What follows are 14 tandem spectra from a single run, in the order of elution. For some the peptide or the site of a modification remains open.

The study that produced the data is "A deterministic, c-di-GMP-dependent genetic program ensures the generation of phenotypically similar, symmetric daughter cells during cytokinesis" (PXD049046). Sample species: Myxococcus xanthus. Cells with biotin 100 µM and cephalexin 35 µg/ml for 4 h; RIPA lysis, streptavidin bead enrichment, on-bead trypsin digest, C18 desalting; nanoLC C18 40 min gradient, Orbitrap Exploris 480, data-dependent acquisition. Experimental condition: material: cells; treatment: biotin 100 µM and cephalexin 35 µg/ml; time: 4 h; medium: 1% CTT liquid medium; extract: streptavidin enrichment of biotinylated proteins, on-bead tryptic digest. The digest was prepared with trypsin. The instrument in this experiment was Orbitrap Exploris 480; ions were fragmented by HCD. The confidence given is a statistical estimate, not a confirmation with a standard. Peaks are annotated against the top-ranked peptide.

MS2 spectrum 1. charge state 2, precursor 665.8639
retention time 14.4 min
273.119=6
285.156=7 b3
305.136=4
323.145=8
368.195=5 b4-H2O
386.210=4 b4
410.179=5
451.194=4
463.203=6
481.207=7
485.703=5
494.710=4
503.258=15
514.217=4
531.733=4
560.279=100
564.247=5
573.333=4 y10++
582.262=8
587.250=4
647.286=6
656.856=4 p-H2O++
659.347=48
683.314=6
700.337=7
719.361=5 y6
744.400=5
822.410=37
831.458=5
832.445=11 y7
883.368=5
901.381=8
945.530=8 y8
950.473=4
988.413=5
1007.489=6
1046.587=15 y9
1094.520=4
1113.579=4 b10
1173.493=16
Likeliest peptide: ANVTLLEKEN[+0.9840]AK
Certainty: 85%
Alternative assignments: anything else 15%
Bond coverage: 6 of 11

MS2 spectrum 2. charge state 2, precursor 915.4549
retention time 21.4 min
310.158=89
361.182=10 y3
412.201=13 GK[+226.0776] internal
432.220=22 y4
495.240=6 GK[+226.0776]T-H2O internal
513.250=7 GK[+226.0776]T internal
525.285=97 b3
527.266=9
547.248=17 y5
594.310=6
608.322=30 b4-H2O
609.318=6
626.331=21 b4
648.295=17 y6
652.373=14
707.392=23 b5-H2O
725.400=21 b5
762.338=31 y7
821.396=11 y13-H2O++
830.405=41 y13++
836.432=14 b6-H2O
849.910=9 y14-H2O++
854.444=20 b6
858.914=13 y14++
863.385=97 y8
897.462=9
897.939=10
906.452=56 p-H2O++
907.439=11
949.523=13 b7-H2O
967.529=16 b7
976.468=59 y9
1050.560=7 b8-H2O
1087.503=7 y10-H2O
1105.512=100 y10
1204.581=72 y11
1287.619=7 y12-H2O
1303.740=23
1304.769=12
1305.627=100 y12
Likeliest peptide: LGK[+226.0776]TVEITNTDAEGR
Certainty: 90%
Bond coverage: 12 of 14
Source protein: Probable cytosol aminopeptidase (pepA, A0AAE6G379)
Position in protein: 345-359

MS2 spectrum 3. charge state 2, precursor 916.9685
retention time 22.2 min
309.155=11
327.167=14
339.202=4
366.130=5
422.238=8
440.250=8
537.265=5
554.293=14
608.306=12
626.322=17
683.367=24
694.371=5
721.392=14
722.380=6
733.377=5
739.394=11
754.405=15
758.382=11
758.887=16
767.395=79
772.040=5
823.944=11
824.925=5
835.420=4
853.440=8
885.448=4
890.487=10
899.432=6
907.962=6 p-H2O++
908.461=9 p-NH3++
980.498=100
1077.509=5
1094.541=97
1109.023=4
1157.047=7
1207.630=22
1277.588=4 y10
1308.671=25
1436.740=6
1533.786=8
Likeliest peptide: LSNKIDSAVKGEMSK[+226.0776]
Certainty: 35%
Alternative assignments: GVGQC[+57.0215]GTGLLRRGGTGMR 15%; LSNKIDSAVK[+226.0776]GEMSK 5%; anything else 45%

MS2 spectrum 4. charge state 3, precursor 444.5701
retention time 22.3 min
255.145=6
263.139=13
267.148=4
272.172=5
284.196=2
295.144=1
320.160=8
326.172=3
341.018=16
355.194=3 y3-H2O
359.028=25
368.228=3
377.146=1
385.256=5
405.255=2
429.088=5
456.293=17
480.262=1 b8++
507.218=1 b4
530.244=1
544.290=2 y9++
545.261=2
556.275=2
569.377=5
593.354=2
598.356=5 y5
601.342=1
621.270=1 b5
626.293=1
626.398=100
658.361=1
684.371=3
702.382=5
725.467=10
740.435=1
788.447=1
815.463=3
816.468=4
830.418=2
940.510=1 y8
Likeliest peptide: PFFDNLPKEPK
Certainty: 80%
Alternative assignments: anything else 20%

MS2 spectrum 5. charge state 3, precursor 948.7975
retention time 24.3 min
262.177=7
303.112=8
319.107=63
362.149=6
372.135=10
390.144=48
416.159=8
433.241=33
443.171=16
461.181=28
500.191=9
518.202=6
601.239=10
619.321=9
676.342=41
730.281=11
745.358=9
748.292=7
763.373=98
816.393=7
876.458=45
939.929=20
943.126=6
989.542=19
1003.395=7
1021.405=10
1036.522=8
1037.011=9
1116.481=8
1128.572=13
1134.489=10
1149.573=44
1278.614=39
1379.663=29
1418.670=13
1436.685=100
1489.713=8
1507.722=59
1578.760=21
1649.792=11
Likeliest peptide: none found

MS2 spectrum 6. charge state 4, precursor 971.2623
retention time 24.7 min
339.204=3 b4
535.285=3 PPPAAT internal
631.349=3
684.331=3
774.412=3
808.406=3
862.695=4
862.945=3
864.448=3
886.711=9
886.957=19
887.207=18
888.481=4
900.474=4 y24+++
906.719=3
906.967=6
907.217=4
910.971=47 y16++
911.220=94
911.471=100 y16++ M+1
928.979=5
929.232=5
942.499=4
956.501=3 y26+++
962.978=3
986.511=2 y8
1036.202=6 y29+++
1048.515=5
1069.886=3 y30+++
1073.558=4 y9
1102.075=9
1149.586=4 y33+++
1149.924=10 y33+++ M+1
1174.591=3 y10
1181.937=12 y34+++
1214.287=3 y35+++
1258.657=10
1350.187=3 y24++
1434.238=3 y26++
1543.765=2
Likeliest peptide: VAAPPPAATPAAPAPAAE[+57.0215]KPVEKPGHQVTSPFVGTFYR
Certainty: 15%
Alternative assignments: VAAPPPAATPAAPAPAAEK[+57.0215]PVEKPGHQVTSPFVGTFYR 10%; VAAPPPAATPAAPAPAAEKPVE[+57.0215]KPGHQVTSPFVGTFYR 10%; anything else 65%
These differ only in where the modification sits.

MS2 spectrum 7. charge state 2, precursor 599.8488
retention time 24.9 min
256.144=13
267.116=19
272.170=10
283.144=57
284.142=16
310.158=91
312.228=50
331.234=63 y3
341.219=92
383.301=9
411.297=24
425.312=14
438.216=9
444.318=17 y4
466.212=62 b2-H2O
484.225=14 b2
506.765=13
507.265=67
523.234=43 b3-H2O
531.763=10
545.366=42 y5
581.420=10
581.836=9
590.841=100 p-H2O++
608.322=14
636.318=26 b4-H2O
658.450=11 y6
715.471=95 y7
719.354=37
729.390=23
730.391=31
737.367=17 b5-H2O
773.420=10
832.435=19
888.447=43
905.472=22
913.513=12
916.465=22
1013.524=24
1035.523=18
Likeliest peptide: EK[+226.0776]GITILAK
Certainty: 90%
Bond coverage: 5 of 8

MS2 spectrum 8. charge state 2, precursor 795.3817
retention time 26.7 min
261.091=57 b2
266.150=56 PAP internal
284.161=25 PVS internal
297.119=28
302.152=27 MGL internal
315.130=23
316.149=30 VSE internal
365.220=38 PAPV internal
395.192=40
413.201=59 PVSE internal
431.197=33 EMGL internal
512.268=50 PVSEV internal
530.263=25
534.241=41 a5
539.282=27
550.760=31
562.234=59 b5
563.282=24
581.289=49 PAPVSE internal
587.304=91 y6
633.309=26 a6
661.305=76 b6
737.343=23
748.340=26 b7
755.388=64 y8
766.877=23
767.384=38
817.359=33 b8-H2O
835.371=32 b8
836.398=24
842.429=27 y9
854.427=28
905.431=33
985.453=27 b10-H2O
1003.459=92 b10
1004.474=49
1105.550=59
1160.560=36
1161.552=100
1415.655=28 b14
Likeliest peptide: MEMGLVSSPAPVSEVG
Certainty: 90%
Bond coverage: 7 of 15
Cleavage: one end was not made by the enzyme

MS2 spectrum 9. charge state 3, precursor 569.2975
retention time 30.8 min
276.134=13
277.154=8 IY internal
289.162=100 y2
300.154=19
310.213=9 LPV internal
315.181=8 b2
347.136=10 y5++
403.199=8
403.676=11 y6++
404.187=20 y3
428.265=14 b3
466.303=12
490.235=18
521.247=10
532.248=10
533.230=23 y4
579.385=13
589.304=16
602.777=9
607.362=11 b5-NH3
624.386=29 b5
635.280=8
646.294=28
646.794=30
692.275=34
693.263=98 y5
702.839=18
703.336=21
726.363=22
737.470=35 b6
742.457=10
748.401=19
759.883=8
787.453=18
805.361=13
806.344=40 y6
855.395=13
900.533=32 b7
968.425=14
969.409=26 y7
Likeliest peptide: WKLPVIYIC[+57.0215]EN[+0.9840]NR
Certainty: 98%
Bond coverage: 9 of 12
Source protein: Pyruvate dehydrogenase E1 component subunit alpha (pdhA, A0AAE6FZ56)
Position in protein: 181-193

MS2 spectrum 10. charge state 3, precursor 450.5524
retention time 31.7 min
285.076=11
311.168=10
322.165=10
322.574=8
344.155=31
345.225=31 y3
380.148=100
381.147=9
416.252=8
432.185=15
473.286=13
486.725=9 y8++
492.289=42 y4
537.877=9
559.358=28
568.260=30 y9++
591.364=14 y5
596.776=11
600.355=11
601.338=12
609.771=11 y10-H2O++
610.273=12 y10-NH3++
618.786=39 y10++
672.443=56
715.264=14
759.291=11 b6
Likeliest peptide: LTYLDDVFLGR with a calcium ion in place of two protons (+37.947 Da); the site is not settled
Certainty: 90%

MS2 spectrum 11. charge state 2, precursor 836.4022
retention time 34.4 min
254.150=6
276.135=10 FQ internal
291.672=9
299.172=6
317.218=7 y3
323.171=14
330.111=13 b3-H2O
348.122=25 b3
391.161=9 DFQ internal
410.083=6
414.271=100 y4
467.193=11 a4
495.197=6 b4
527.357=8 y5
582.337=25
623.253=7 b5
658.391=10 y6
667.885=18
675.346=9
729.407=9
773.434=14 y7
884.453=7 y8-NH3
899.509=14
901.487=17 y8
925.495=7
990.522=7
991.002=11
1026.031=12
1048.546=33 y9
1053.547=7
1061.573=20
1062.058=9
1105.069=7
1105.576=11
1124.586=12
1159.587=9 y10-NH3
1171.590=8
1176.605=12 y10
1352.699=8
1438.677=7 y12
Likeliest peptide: MTDFQFQDMLPLGK with an M+1 precursor
Certainty: 99%
Bond coverage: 10 of 13

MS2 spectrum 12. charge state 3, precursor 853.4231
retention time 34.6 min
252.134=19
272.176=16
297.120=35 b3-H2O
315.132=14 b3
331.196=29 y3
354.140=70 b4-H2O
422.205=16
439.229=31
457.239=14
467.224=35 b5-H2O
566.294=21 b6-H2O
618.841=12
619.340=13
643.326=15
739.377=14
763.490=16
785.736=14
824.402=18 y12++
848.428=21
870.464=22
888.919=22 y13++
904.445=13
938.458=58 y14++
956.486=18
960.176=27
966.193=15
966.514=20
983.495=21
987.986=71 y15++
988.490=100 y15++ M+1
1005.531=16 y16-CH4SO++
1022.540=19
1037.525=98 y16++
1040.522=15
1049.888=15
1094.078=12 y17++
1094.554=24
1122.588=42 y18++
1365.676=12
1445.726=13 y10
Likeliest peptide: EGQGLVVVEAMK[+226.0776]M[+15.9949]ENELKSPK
Certainty: 20%
Alternative assignments: EGQGLVVVEAMKM[+15.9949]ENELK[+226.0776]SPK 10%; anything else 70%
These differ only in where the modification sits.

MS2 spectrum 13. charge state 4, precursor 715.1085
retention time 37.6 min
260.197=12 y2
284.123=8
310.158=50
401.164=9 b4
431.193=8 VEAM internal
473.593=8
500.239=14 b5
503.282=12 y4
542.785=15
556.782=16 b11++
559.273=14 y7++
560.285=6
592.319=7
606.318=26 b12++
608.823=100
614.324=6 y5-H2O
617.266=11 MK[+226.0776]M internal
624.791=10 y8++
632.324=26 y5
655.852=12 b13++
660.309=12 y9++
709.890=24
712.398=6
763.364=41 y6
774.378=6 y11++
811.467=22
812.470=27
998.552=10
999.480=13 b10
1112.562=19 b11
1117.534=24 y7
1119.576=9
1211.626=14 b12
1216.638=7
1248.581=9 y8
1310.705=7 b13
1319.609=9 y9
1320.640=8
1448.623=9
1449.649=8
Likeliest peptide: VGDEVKEGQGLVVVEAMK[+226.0776]MENELK
Certainty: 90%
Bond coverage: 13 of 23
Source protein: Acetyl-CoA carboxylase biotin carboxyl carrier protein subunit (BHS09_05700, A0AAE6FWP3)
Position in protein: 118-141

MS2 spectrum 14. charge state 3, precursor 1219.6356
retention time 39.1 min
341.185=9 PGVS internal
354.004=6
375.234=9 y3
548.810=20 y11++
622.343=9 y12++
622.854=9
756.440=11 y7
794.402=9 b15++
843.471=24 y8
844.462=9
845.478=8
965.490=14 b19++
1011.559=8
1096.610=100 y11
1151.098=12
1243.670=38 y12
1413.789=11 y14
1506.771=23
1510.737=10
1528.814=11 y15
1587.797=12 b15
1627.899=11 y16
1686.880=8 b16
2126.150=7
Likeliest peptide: FLTEADDATTRPVAVVGADVVDGLFPGVSPVGQSIR with an M+1 precursor
Certainty: 90%
Bond coverage: 11 of 35